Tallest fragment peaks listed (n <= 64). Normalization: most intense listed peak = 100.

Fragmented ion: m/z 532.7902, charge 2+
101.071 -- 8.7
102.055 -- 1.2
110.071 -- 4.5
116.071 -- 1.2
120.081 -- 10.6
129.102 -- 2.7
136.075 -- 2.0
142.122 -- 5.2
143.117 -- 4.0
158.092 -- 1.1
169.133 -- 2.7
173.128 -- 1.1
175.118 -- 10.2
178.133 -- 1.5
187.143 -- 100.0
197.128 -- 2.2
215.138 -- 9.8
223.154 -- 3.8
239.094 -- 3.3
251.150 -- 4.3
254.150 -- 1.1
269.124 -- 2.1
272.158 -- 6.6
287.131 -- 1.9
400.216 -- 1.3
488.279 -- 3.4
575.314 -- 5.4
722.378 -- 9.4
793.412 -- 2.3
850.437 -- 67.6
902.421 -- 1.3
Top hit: TIGAFSALER [99%]
Molecular formula: C47H77N13O15; Theoretical neutral mass: 1063.5662 Da; Error: -0.3 ppm; Share of listed intensity explained: 83%; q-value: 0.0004
Annotation: 102.055 = immonium E | 120.081 = immonium F | 158.092 = y1-17 | 175.118 = y1 | 187.143 = a2 | 197.128 = b2-18 | 215.138 = b2 | 254.150 = b3-18 | 272.158 = b3 | 287.131 = y2-17 | 400.216 = y3-17 | 488.279 = y4 | 575.314 = y5 | 722.378 = y6 | 793.412 = y7 | 850.437 = y8

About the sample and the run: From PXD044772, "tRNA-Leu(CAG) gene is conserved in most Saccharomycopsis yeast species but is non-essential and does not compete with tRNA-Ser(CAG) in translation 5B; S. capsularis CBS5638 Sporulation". The sample was obtained from Saccharomycopsis capsularis. Sample conditions: strain: CBS5638; material: cells; treatment: sporulation; time: 24 days; medium: YM agar. The proteins had been digested by trypsin. Instrument for these spectra: Q Exactive. Multiply charged fragments may be listed at their singly charged m/z, since the data were charge-deconvoluted.